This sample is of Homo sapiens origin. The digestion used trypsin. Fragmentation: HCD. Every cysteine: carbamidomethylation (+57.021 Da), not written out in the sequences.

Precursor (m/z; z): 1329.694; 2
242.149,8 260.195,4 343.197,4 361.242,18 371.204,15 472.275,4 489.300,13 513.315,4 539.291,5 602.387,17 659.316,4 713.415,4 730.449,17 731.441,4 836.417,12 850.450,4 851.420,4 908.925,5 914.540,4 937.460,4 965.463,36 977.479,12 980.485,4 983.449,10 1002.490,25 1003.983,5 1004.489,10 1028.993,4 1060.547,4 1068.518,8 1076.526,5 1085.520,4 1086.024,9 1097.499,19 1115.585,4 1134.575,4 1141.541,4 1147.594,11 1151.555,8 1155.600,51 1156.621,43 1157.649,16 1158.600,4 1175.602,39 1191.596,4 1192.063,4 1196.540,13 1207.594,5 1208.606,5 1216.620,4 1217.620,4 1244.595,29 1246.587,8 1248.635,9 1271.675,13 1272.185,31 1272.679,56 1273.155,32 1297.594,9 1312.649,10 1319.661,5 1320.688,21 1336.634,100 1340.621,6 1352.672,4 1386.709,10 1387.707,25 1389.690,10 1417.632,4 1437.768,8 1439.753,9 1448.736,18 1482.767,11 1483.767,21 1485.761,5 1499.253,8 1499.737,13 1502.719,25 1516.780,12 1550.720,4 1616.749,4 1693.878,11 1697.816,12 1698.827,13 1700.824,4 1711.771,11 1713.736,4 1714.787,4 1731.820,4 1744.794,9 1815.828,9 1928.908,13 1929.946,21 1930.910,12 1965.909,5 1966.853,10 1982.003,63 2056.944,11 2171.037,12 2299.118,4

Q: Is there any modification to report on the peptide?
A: No.

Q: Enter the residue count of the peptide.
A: 24 residues long.

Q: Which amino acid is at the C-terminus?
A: K, lysine.

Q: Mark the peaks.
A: 260.195 y2+; 343.197 internal LQT; 361.242 y3+; 371.204 b3+; 472.275 y4-NH3+; 489.300 y4+; 539.291 b5+; 602.387 y5+; 713.415 y6-NH3+; 730.449 y6+; 836.417 b8+; 965.463 b9+; 1028.993 b19++; 1060.547 y19++; 1076.526 b20-H2O++; 1085.520 b20++; 1086.024 b20++ isotope; 1158.600 b11-NH3+; 1175.602 b11+; 1191.596 b22-NH3++; 1271.675 y11+; 1272.185 y23++; 1272.679 b12+; 1320.688 prec-H2O++; 1386.709 y12+; 1387.707 b13+; 1483.767 y13+; 1502.719 b14+; 1616.749 b15+; 1693.878 y15+; 1744.794 b16+; 1815.828 b17+; 1928.908 b18+; 2056.944 b19+

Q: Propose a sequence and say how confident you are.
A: DVRPAPAEEPLPDDNQAIQLQTLK
Est. probability: 99%